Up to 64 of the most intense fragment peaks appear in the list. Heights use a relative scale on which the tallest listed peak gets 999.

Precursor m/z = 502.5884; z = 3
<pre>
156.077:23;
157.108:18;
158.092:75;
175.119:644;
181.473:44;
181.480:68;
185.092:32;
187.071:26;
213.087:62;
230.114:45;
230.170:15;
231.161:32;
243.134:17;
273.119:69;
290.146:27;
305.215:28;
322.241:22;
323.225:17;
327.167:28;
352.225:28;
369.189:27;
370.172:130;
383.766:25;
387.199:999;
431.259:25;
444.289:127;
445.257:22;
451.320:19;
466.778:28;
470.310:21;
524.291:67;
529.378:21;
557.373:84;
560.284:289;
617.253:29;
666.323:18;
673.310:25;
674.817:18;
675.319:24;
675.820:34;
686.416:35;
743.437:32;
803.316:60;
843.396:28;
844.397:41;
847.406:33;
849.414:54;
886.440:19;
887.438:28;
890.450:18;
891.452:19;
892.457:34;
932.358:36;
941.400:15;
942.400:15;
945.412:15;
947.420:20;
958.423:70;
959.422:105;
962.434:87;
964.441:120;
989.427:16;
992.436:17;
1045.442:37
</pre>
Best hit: (tmtpro)-RLEGEDDPDR - 99%
PTMs: a TMTpro tag on the N-terminus
Theoretical neutral mass: 1504.7442 Da
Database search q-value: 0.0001
Protein match: Chromogranin-A (Chga, P26339)
Organism: Mus musculus
Order not shown by the fragments: G4-E5
Ions assigned: 157.11 is y1-H2O, 158.09 is y1-NH3, 175.12 is y1, 185.09 is internal DP-CO, 187.07 is internal EG, 213.09 is internal DP, 231.16 is b1++, 243.13 is internal LE, 273.12 is y2-NH3, 290.15 is y2, 305.22 is cleaved tag, 352.23 is b3++, 369.19 is y3-H2O, 370.17 is y3-NH3, 387.20 is y3, 445.26 is b5++, 557.37 is b2-NH3, 560.28 is b7++, 617.25 is y5, 666.32 is b9++, 686.42 is b3-NH3, 743.44 is b4-NH3, 803.32 is y7, 932.36 is y8, 1045.44 is y9

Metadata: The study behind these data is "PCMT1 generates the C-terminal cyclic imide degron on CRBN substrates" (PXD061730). Species listed for the study: Homo sapiens and Mus musculus. Experimental condition: run type: fraction series; material: hippocampus; tmt channels: wild type and Crbn knockout mice (4 each); fraction: 14. enzyme=trypsin. The instrument in this experiment was Orbitrap Eclipse; ions were fragmented by HCD.